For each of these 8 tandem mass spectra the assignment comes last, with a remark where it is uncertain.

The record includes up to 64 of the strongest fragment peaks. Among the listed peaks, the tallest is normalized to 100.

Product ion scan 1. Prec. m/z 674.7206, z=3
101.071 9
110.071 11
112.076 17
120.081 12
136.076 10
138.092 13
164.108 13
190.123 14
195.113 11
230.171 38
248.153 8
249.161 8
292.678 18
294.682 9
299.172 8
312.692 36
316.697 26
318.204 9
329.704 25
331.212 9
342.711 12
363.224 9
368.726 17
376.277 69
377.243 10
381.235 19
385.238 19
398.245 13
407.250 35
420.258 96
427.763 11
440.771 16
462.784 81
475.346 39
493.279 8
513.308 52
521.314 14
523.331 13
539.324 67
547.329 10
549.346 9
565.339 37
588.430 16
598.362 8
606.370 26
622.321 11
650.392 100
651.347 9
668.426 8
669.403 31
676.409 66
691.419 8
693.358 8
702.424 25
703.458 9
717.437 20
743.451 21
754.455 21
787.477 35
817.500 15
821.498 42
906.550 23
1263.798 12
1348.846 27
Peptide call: QAVTPPGLQEAINDLVK[+229.1629]
How sure: 0.90
Ion assignments:
101.071 9 a1
110.071 11 none
112.076 17 none
120.081 12 none
136.076 10 none
138.092 13 none
164.108 13 none
190.123 14 none
195.113 11 none
230.171 38 tag ion
248.153 8 none
249.161 8 none
292.678 18 none
294.682 9 none
299.172 8 b3
312.692 36 none
316.697 26 none
318.204 9 none
329.704 25 none
331.212 9 none
342.711 12 none
363.224 9 none
368.726 17 none
376.277 69 y1
377.243 10 none
381.235 19 none
385.238 19 none
398.245 13 none
407.250 35 none
420.258 96 none
427.763 11 none
440.771 16 none
462.784 81 none
475.346 39 y2
493.279 8 none
513.308 52 none
521.314 14 none
523.331 13 none
539.324 67 none
547.329 10 none
549.346 9 none
565.339 37 none
588.430 16 y3
598.362 8 none
606.370 26 none
622.321 11 none
650.392 100 none
651.347 9 b7
668.426 8 none
669.403 31 none
676.409 66 none
691.419 8 none
693.358 8 none
702.424 25 none
703.458 9 y4
717.437 20 none
743.451 21 none
754.455 21 none
787.477 35 none
817.500 15 y5
821.498 42 none
906.550 23 none
1263.798 12 none
1348.846 27 none

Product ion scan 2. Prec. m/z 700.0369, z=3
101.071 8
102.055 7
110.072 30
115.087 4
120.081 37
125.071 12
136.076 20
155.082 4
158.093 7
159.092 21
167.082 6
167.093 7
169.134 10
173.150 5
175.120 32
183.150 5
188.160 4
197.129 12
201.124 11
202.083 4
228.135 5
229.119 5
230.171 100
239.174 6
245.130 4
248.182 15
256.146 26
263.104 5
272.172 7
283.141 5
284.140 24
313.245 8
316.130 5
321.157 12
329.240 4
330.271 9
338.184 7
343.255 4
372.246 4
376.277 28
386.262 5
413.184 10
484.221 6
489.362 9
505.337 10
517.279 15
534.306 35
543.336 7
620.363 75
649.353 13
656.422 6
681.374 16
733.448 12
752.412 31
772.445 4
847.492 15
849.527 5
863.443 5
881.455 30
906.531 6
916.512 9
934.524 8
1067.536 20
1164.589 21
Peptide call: K[+229.1629]FDLNSPWEAFPVYR
How sure: 0.90
Could also be: [+229.1629]-KFDLNSPWEAFPVYR (0.05)
The peaks do not settle the modification site.
Ion assignments (first sequence):
101.071 8 none
102.055 7 imm(E)
110.072 30 none
115.087 4 none
120.081 37 imm(F)
125.071 12 none
136.076 20 imm(Y)
155.082 4 none
158.093 7 y1-NH3
159.092 21 imm(W)
167.082 6 none
167.093 7 none
169.134 10 internal PV-CO
173.150 5 none
175.120 32 y1
183.150 5 none
188.160 4 none
197.129 12 internal PV
201.124 11 internal DL-CO
202.083 4 internal NS
228.135 5 internal LN
229.119 5 internal DL
230.171 100 tag ion
239.174 6 none
245.130 4 internal FP
248.182 15 none
256.146 26 internal PW-CO
263.104 5 internal FD
272.172 7 none
283.141 5 none
284.140 24 internal PW
313.245 8 none
316.130 5 internal WE
321.157 12 y2-NH3
329.240 4 none
330.271 9 a1
338.184 7 y2
343.255 4 none
372.246 4 none
376.277 28 none
386.262 5 none
413.184 10 internal PWE
484.221 6 internal PWEA
489.362 9 none
505.337 10 b2
517.279 15 y4-NH3
534.306 35 y4
543.336 7 none
620.363 75 b3
649.353 13 none
656.422 6 none
681.374 16 y5
733.448 12 b4
752.412 31 y6
772.445 4 none
847.492 15 b5
849.527 5 none
863.443 5 y7-H2O
881.455 30 y7
906.531 6 a6
916.512 9 b6-H2O
934.524 8 b6
1067.536 20 y8
1164.589 21 y9

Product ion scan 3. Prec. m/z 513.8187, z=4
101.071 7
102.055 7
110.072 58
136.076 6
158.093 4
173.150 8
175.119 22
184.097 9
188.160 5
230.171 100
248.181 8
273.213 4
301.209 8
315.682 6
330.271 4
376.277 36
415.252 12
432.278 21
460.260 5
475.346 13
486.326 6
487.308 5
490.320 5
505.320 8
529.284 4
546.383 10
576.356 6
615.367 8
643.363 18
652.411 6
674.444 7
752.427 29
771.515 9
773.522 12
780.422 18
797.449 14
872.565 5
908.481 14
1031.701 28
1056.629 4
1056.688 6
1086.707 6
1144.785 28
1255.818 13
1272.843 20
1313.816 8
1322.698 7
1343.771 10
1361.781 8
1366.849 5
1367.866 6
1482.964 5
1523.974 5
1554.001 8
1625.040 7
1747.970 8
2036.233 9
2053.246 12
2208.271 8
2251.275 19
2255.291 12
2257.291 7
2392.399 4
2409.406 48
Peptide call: [+229.1629]-ANK[+100.0160]HQIK[+229.1629]QAVK[+229.1629]
How sure: 0.90
Ion assignments:
101.071 7 imm(Q)
102.055 7 none
110.072 58 imm(H)
136.076 6 none
158.093 4 none
173.150 8 none
175.119 22 none
184.097 9 none
188.160 5 none
230.171 100 tag ion
248.181 8 none
273.213 4 a1
301.209 8 b1
315.682 6 none
330.271 4 none
376.277 36 y1
415.252 12 b2
432.278 21 none
460.260 5 none
475.346 13 y2
486.326 6 none
487.308 5 none
490.320 5 none
505.320 8 none
529.284 4 none
546.383 10 y3
576.356 6 none
615.367 8 a3
643.363 18 b3
652.411 6 none
674.444 7 y4
752.427 29 a4
771.515 9 none
773.522 12 none
780.422 18 b4
797.449 14 none
872.565 5 none
908.481 14 b5
1031.701 28 y5
1056.629 4 none
1056.688 6 none
1086.707 6 none
1144.785 28 y6
1255.818 13 y7-NH3
1272.843 20 y7
1313.816 8 none
1322.698 7 none
1343.771 10 none
1361.781 8 none
1366.849 5 none
1367.866 6 none
1482.964 5 none
1523.974 5 none
1554.001 8 none
1625.040 7 none
1747.970 8 none
2036.233 9 none
2053.246 12 none
2208.271 8 none
2251.275 19 none
2255.291 12 none
2257.291 7 none
2392.399 4 none
2409.406 48 none

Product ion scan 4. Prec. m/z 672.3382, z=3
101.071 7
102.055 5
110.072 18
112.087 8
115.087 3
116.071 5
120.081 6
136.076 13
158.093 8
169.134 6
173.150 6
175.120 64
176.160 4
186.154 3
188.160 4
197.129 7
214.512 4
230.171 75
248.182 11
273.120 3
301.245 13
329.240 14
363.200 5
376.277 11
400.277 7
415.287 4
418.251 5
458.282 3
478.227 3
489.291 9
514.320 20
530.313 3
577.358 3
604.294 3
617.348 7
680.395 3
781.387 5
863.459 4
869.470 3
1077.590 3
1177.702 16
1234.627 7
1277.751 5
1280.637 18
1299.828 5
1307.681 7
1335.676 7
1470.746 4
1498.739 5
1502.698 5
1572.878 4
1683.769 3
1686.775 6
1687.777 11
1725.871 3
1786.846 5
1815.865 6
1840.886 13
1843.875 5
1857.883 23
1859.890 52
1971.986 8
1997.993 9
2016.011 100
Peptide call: [+229.1629]-VANPSGNLTETYVQDR plus a sodium ion in place of a proton (+21.982 Da), site not determined
How sure: 0.90
Ion assignments:
101.071 7 imm(Q)
102.055 5 none
110.072 18 none
112.087 8 imm(R-NH3)
115.087 3 none
116.071 5 none
120.081 6 none
136.076 13 imm(Y)
158.093 8 y1-NH3
169.134 6 none
173.150 6 none
175.120 64 y1
176.160 4 none
186.154 3 none
188.160 4 none
197.129 7 none
214.512 4 none
230.171 75 tag ion
248.182 11 none
273.120 3 y2-NH3
301.245 13 a1
329.240 14 b1
363.200 5 none
376.277 11 none
400.277 7 b2
415.287 4 none
418.251 5 none
458.282 3 none
478.227 3 none
489.291 9 none
514.320 20 b3
530.313 3 none
577.358 3 none
604.294 3 none
617.348 7 none
680.395 3 b5-H2O
781.387 5 y6
863.459 4 none
869.470 3 b7
1077.590 3 none
1177.702 16 none
1234.627 7 b10
1277.751 5 none
1280.637 18 none
1299.828 5 none
1307.681 7 a11
1335.676 7 b11
1470.746 4 a12
1498.739 5 b12
1502.698 5 none
1572.878 4 none
1683.769 3 none
1686.775 6 y15
1687.777 11 y15 isotope
1725.871 3 b14
1786.846 5 none
1815.865 6 none
1840.886 13 b15
1843.875 5 none
1857.883 23 none
1859.890 52 none
1971.986 8 none
1997.993 9 none
2016.011 100 none

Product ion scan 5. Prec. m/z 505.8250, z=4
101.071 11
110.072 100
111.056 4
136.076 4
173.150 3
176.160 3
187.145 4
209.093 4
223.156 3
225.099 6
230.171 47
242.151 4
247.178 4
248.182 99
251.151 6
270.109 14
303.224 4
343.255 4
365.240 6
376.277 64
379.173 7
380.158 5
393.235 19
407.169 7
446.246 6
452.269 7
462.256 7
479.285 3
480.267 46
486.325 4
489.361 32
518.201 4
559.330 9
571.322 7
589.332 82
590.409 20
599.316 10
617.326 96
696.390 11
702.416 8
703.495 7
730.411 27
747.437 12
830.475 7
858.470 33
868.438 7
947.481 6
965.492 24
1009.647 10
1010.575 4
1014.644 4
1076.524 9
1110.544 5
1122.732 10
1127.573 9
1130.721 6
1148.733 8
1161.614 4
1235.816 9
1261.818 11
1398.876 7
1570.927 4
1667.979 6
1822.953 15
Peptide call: GAK[+229.1629]EGIILFK[+229.1629]EK[+229.1629]
How sure: 0.60
Ion assignments:
101.071 11 a2
110.072 100 none
111.056 4 b2-H2O
136.076 4 none
173.150 3 none
176.160 3 none
187.145 4 none
209.093 4 none
223.156 3 none
225.099 6 none
230.171 47 tag ion
242.151 4 none
247.178 4 none
248.182 99 none
251.151 6 none
270.109 14 none
303.224 4 none
343.255 4 none
365.240 6 none
376.277 64 y1
379.173 7 none
380.158 5 none
393.235 19 none
407.169 7 none
446.246 6 none
452.269 7 none
462.256 7 none
479.285 3 none
480.267 46 none
486.325 4 b3
489.361 32 none
518.201 4 none
559.330 9 none
571.322 7 none
589.332 82 none
590.409 20 none
599.316 10 none
617.326 96 none
696.390 11 none
702.416 8 none
703.495 7 none
730.411 27 none
747.437 12 none
830.475 7 none
858.470 33 none
868.438 7 none
947.481 6 none
965.492 24 none
1009.647 10 y4
1010.575 4 none
1014.644 4 none
1076.524 9 none
1110.544 5 none
1122.732 10 y5
1127.573 9 none
1130.721 6 none
1148.733 8 none
1161.614 4 none
1235.816 9 y6
1261.818 11 none
1398.876 7 none
1570.927 4 none
1667.979 6 none
1822.953 15 none

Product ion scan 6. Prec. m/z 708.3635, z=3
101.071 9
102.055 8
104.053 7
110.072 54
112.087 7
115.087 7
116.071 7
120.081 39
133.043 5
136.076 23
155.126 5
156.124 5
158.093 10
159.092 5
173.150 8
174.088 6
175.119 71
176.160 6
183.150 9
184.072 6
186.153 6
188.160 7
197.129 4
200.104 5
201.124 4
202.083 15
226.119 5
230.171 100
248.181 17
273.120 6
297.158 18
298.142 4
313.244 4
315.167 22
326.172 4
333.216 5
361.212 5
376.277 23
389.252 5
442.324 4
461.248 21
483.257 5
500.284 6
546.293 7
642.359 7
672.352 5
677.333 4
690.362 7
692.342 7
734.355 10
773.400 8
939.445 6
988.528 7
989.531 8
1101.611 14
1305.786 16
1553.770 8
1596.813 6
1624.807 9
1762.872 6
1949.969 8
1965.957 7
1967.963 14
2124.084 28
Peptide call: [+229.1629]-MGAGMGFGLER[+14.0157]MAAPIDR
How sure: 0.30
Could also be: [+229.1629]-MGAGMGFGLE[+14.0157]RMAAPIDR (0.05)
The peaks do not settle the modification site.
Ion assignments (first sequence):
101.071 9 none
102.055 8 imm(E)
104.053 7 imm(M)
110.072 54 none
112.087 7 imm(R-NH3)
115.087 7 none
116.071 7 none
120.081 39 imm(F)
133.043 5 none
136.076 23 none
155.126 5 none
156.124 5 none
158.093 10 y1-NH3
159.092 5 none
173.150 8 none
174.088 6 none
175.119 71 y1
176.160 6 none
183.150 9 none
184.072 6 none
186.153 6 none
188.160 7 none
197.129 4 none
200.104 5 none
201.124 4 none
202.083 15 none
226.119 5 none
230.171 100 tag ion
248.181 17 none
273.120 6 y2-NH3
297.158 18 none
298.142 4 none
313.244 4 none
315.167 22 none
326.172 4 internal PID
333.216 5 a1
361.212 5 b1
376.277 23 none
389.252 5 none
442.324 4 none
461.248 21 none
483.257 5 y4-NH3
500.284 6 y4
546.293 7 b4
642.359 7 y6
672.352 5 none
677.333 4 b5
690.362 7 none
692.342 7 none
734.355 10 b6
773.400 8 y7
939.445 6 none
988.528 7 none
989.531 8 none
1101.611 14 none
1305.786 16 none
1553.770 8 none
1596.813 6 none
1624.807 9 none
1762.872 6 y17
1949.969 8 none
1965.957 7 none
1967.963 14 none
2124.084 28 none

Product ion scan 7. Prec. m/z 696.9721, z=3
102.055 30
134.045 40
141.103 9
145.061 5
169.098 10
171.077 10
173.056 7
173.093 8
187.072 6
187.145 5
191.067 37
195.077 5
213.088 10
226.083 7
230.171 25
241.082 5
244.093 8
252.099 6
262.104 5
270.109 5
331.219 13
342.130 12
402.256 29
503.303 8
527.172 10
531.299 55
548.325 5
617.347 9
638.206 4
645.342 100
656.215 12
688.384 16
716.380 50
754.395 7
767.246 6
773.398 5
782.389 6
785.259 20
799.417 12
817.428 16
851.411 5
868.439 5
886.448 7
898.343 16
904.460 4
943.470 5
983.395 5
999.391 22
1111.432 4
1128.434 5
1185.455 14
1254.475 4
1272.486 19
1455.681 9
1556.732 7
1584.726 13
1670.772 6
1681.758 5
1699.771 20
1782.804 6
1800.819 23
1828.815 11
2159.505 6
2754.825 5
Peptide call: [+229.1629]-TAENATSGETLEENEAGD plus a sodium ion in place of a proton (+21.982 Da), site not determined
How sure: 0.90
Ion assignments:
102.055 30 imm(E)
134.045 40 y1
141.103 9 none
145.061 5 internal SG
169.098 10 none
171.077 10 none
173.056 7 y2-H2O
173.093 8 internal AT
187.072 6 internal GE
187.145 5 none
191.067 37 y2
195.077 5 none
213.088 10 none
226.083 7 none
230.171 25 tag ion
241.082 5 none
244.093 8 y3-H2O
252.099 6 none
262.104 5 y3
270.109 5 none
331.219 13 b1
342.130 12 none
402.256 29 b2
503.303 8 a3
527.172 10 y5
531.299 55 b3
548.325 5 none
617.347 9 a4
638.206 4 y6-H2O
645.342 100 b4
656.215 12 y6
688.384 16 a5
716.380 50 b5
754.395 7 none
767.246 6 y7-H2O
773.398 5 none
782.389 6 none
785.259 20 y7
799.417 12 b6-H2O
817.428 16 b6
851.411 5 none
868.439 5 none
886.448 7 b7-H2O
898.343 16 y8
904.460 4 b7
943.470 5 b8-H2O
983.395 5 none
999.391 22 y9
1111.432 4 none
1128.434 5 y10
1185.455 14 y11
1254.475 4 y12-H2O
1272.486 19 y12
1455.681 9 none
1556.732 7 none
1584.726 13 none
1670.772 6 none
1681.758 5 none
1699.771 20 none
1782.804 6 none
1800.819 23 none
1828.815 11 none
2159.505 6 none
2754.825 5 none

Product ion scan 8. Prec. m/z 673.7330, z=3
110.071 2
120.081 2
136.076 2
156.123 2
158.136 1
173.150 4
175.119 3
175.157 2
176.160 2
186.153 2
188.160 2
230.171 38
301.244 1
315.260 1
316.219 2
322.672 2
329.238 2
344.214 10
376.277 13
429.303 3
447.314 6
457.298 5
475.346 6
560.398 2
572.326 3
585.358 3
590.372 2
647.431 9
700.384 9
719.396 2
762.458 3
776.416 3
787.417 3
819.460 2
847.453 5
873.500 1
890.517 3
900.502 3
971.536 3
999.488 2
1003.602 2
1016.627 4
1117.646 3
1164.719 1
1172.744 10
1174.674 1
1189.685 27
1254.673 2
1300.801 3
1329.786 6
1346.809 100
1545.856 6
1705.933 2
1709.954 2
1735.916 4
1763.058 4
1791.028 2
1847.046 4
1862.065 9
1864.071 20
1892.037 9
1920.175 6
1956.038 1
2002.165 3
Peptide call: [+229.1629]-NK[+100.0160]FGAPQK[+229.1629]DVK[+229.1629]
How sure: 0.40
Ion assignments:
110.071 2 none
120.081 2 imm(F)
136.076 2 none
156.123 2 none
158.136 1 none
173.150 4 none
175.119 3 none
175.157 2 none
176.160 2 none
186.153 2 none
188.160 2 none
230.171 38 tag ion
301.244 1 none
315.260 1 none
316.219 2 a1
322.672 2 none
329.238 2 none
344.214 10 b1
376.277 13 y1
429.303 3 none
447.314 6 none
457.298 5 none
475.346 6 y2
560.398 2 none
572.326 3 b2
585.358 3 none
590.372 2 y3
647.431 9 none
700.384 9 none
719.396 2 b3
762.458 3 none
776.416 3 b4
787.417 3 none
819.460 2 a5
847.453 5 b5
873.500 1 none
890.517 3 none
900.502 3 none
971.536 3 none
999.488 2 none
1003.602 2 none
1016.627 4 none
1117.646 3 none
1164.719 1 none
1172.744 10 y6
1174.674 1 none
1189.685 27 none
1254.673 2 none
1300.801 3 y8
1329.786 6 none
1346.809 100 none
1545.856 6 none
1705.933 2 none
1709.954 2 none
1735.916 4 none
1763.058 4 none
1791.028 2 none
1847.046 4 none
1862.065 9 none
1864.071 20 none
1892.037 9 none
1920.175 6 none
1956.038 1 none
2002.165 3 none

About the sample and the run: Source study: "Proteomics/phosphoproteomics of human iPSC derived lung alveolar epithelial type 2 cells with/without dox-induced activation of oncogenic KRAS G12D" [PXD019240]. The sample originates from Homo sapiens. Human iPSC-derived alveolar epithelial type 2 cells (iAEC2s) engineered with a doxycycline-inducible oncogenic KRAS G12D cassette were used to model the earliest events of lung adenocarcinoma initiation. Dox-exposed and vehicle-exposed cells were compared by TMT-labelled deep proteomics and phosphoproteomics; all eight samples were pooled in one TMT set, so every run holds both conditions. Digestion of the proteins employed trypsin. Acquired on Q Exactive HF-X. Processing: isotope clusters collapsed and converted to charge 1; other peaks left as measured.